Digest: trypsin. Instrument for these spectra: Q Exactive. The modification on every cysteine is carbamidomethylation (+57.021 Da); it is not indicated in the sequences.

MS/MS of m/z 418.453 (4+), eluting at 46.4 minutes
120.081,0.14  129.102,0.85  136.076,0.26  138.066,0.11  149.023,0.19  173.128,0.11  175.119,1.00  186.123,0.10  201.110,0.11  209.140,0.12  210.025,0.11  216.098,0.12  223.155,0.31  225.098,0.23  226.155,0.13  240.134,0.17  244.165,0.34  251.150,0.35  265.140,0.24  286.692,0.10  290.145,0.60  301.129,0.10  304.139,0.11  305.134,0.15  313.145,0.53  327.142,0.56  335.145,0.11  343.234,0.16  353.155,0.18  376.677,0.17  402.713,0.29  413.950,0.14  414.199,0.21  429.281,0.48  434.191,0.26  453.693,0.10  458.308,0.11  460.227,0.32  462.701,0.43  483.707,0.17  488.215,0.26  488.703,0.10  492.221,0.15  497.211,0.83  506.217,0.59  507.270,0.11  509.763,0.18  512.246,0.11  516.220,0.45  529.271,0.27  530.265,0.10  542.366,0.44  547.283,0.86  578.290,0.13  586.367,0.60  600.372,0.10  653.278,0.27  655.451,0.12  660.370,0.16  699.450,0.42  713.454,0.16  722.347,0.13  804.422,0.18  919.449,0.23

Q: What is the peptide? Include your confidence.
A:
1. HSQYHVDGSLEKDR 0.99

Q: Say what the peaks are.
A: 136.076 = immonium Y, 175.119 = y1, 201.110 = y3-NH3^2+, 216.098 = int(SQ), 225.098 = b2, 265.140 = y4-H2O^2+, 290.145 = y2, 301.129 = int(YH), 327.142 = b5^2+, 335.145 = b3-H2O, 353.155 = b3, 376.677 = b6^2+, 402.713 = y7^2+, 413.950 = p-H2O^4+, 414.199 = p-NH3^4+, 434.191 = b7^2+, 453.693 = b8-H2O^2+, 460.227 = y8^2+, 462.701 = b8^2+, 497.211 = b9-H2O^2+, 506.217 = b9^2+, 509.763 = y9^2+, 516.220 = b4, 529.271 = y4-H2O, 547.283 = y4, 578.290 = y10^2+, 653.278 = b5, 660.370 = y5, 804.422 = y7, 919.449 = y8

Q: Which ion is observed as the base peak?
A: It is y1 at m/z 175.119: the last residue (R), charge 1+.

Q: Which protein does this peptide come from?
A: Serine/threonine-protein phosphatase PGAM5, mitochondrial (PGAM5, Q96HS1, Homo sapiens), residues 105 to 118; the same sequence is also encoded elsewhere (other genes: 1).

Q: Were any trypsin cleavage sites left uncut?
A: Yes; the enzyme missed 1, after K12.

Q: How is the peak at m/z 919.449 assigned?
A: The signal at m/z 919.449 is annotated y8: the last 8 residues (DGSLEKDR), charge 1+.